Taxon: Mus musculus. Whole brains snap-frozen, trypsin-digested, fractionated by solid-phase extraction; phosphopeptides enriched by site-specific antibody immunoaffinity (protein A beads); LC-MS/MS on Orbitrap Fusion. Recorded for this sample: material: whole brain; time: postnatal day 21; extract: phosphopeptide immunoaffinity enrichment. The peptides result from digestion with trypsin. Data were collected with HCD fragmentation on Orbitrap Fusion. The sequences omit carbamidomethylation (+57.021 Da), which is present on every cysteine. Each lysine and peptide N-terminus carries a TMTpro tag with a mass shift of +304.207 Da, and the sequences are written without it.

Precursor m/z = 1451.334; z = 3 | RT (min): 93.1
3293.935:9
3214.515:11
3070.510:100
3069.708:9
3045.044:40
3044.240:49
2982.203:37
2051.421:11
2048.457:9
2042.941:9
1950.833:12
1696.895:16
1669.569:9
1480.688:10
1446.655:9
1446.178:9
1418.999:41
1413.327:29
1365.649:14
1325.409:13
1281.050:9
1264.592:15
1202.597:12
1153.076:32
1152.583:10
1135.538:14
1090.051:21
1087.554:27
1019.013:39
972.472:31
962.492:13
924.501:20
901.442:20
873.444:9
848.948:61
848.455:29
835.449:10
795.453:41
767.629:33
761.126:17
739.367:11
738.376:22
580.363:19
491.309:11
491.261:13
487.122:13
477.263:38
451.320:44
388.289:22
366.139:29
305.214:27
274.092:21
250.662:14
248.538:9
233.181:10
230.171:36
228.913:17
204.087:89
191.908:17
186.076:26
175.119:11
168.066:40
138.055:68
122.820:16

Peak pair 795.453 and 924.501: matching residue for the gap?
Gap of 129.048 observed, consistent with residue mass 129.043 for glutamate (E).

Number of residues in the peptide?
It contains 29 residues.

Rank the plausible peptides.
GDFNYAYQKPENAAGS(+79.97)PDEEDYDYESQEK
How sure: 0.99

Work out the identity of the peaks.
305.214: whole tag; 451.320: y(1); 477.263: b(2); 580.363: y(2); 738.376: b(4); 795.453: y(4); 848.455: b(9)++; 873.444: a(5); 901.442: b(5); 924.501: y(5); 972.472: b(6); 1087.554: y(6); 1135.538: b(7); 1152.583: b(16)-H3PO4++; 1202.597: y(7); 1365.649: y(8); 1480.688: y(9); 1950.833: y(13)